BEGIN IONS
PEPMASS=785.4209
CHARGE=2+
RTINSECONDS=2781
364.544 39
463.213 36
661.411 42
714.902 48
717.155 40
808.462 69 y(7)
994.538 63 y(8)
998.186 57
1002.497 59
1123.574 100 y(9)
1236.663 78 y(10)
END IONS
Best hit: YGLIEWFSQTVVK - 90%
Mods: none
Calculated monoisotopic mass: 1568.8239 Da
Precursor mass error: +2.1 ppm
Cleavages seen: 4 of 12
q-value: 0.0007
Protein match: Dicarboxylate transporter 1, chloroplastic (DIT1, Q9LXV3)
Position in protein: 425-437

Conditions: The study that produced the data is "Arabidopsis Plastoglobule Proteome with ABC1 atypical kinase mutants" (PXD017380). The analysed material came from Arabidopsis thaliana. Recorded for this sample: strain: Col-0; time: 2.5 weeks growth; medium: soil, 16 hour photoperiod. Digestion: trypsin. MS instrument: Q Exactive.